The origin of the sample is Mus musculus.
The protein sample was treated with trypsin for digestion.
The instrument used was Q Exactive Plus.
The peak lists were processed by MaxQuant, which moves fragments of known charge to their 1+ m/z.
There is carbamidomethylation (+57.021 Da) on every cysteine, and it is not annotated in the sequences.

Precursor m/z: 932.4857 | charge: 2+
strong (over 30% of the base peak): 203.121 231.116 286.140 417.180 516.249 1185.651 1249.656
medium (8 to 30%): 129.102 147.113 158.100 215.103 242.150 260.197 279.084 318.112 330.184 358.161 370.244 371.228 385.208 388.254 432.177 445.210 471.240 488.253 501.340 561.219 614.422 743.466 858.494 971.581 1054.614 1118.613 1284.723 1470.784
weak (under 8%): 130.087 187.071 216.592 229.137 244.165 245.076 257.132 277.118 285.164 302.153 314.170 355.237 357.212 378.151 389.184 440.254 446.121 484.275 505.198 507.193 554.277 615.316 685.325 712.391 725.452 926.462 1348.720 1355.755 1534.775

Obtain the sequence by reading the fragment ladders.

Precursor: m/z 932.4857; charge: 2+; neutral mass: 1862.957 Da.

Reading the y ions from the C-terminus, with water plus a proton (19.018) as the start:
y1 147.113: +128.095 = K
y2 260.197: +113.084 = L/I
y3 388.254: +128.057 = Q
y4 501.340: +113.086 = L/I
y5 614.422: +113.082 = L/I
y6 743.466: +129.044 = E
y7 858.494: +115.028 = D
y8 971.581: +113.087 = L/I
y9 1118.613: +147.032 = M(+15.99)
y10 1249.656: +131.043 = M
y11 1348.720: +99.064 = V
y13 1534.775: +186.055 = perhaps A + D, or E + G (order unknown)
Subtract the last y ion from the whole peptide (MH+): 329.19 = unidentified residues

The b ladder begins at 1.007 (a proton) and is read from the N-terminus:
b2 231.116: +230.109 = perhaps E + T, or M + V (order unknown)
b3 330.184: +99.068 = V
b4 445.210: +115.026 = D
b5 516.249: +71.039 = A
b6 615.316: +99.067 = V

That gives [230.109 Da]VDAVMM[Oxidation]LDELLQLK; these steps do not settle the rest. L = Leu or Ile.

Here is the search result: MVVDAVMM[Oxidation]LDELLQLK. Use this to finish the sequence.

MV weighs 230.109, for the gap of 230.109.
Total: 1862.956 Da calculated, 1862.957 Da from the precursor.

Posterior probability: 0.98
Peak labels: 129.102 = y1-H2O+; 130.087 = y1-NH3+; 147.113 = y1+; 187.071 = internal DA; 203.121 = a2+; 215.103 = internal VD; 231.116 = b2+; 242.150 = internal LQ; 245.076 = internal DE; 260.197 = y2+; 279.084 = internal MM[Oxidation]; 286.140 = internal VDA; 302.153 = internal AVM; 314.170 = internal VVD; 330.184 = b3+; 355.237 = internal LLQ; 358.161 = internal LDE; 370.244 = y3-H2O+; 371.228 = y3-NH3+; 378.151 = internal VMM[Oxidation]; 385.208 = internal VVDA; 388.254 = y3+; 417.180 = internal DAVM; 445.210 = b4+; 484.275 = internal ELLQ; 488.253 = a5+; 501.340 = y4+; 505.198 = internal M[Oxidation]LDE; 507.193 = internal MM[Oxidation]LD; 516.249 = b5+; 614.422 = y5+; 615.316 = b6+; 725.452 = y6-H2O+; 743.466 = y6+; 858.494 = y7+; 971.581 = y8+; 1054.614 = y9-CH4SO+; 1118.613 = y9+; 1185.651 = y10-CH4SO+; 1249.656 = y10+; 1284.723 = y11-CH4SO+; 1348.720 = y11+; 1355.755 = y12-CH4SO+; 1470.784 = y13-CH4SO+; 1534.775 = y13+